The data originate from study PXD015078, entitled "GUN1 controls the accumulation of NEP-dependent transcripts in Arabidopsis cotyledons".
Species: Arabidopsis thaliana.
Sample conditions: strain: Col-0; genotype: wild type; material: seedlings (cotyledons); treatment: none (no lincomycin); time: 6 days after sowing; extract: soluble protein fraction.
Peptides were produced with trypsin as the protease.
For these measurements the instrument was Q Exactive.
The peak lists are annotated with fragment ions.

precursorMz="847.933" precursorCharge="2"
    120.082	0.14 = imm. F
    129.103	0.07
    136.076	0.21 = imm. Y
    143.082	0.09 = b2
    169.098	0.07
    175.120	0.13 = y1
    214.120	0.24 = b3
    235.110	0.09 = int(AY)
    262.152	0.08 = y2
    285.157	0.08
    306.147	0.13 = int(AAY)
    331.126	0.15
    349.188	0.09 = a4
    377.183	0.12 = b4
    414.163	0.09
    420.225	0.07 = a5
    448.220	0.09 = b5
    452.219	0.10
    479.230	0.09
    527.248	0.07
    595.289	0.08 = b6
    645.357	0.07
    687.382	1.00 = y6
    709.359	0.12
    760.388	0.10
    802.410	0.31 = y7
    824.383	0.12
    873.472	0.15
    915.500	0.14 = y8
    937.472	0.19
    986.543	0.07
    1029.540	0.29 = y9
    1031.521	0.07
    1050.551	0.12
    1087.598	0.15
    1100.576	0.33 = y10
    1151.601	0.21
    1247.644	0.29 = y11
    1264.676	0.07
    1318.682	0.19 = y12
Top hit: AAAYAFANIDPTNISR (prob. 99%)
Molecular formula: C75H115N21O24 | Theoretical neutral mass: 1693.8424 Da | Bond coverage: 11 of 15 | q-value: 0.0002 | Precursor neutral mass: 1693.851 Da